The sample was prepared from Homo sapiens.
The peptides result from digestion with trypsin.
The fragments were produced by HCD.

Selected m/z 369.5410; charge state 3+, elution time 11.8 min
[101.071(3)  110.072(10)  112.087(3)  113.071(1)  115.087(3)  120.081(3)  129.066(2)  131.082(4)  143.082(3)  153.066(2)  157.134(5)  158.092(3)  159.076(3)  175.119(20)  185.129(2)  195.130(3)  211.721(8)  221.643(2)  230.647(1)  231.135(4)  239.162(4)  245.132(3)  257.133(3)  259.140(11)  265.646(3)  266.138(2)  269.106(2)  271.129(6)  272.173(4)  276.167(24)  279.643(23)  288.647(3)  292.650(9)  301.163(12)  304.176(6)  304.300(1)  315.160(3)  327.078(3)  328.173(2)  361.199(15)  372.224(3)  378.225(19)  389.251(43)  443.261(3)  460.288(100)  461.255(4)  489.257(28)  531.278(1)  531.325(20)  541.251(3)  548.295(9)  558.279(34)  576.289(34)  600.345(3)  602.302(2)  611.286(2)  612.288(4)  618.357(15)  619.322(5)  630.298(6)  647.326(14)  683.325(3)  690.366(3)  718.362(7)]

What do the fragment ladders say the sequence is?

Taking the precursor at m/z 369.5410 with its charge of 3+, we get a neutral mass of 1105.601 Da.

y series, C-terminal residue first, counted from water plus a proton (19.018):
y1 175.119: +156.101 = R
y2 276.167: +101.048 = T
y3 389.251: +113.084 = L/I
y4 460.288: +71.037 = A
y5 531.325: +71.037 = A
y6 618.357: +87.032 = S
MH+ exceeds the last y ion by 488.25, corresponding to residues left unassigned

b series read N-terminus first; origin at a proton (1.007):
b2 304.176: +303.169 = perhaps F + R (order unknown)
b3 361.199: +57.023 = G
b4 489.257: +128.058 = Q
b5 576.289: +87.032 = S
b6 647.326: +71.037 = A
b7 718.362: +71.036 = A
Taking water and the last b ion from MH+ leaves 370.24 = residues left unassigned

Combined: <gap 303.169>GQSAALTR. These steps give only the mass of each gap. Any L could be I.

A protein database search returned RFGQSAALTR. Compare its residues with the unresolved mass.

303.169: RF, 303.170 by calculation
Its calculated mass is 1105.599 Da, and the precursor gives 1105.601.

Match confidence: 0.99
Marked peaks:
  101.07 imm. Q
  112.09 imm. R-NH3
  115.09 internal AA-CO
  120.08 imm. F
  131.08 internal SA-CO
  143.08 internal AA
  157.13 internal AL-CO
  158.09 y1-NH3
  159.08 internal SA
  175.12 y1
  185.13 internal AL
  195.13 y3(2+)
  221.64 y4-H2O(2+)
  230.65 y4(2+)
  245.13 b4(2+)
  259.14 y2-NH3
  276.17 y2
  279.64 b5-H2O(2+)
  288.65 b5(2+)
  304.18 b2
  315.16 b6-H2O(2+)
  361.20 b3
  372.22 y3-NH3
  389.25 y3
  443.26 y4-NH3
  460.29 y4
  489.26 b4
  531.33 y5
  548.30 a5
  558.28 b5-H2O
  576.29 b5
  600.35 y6-H2O
  618.36 y6
  630.30 b6-NH3
  647.33 b6
  690.37 a7
  718.36 b7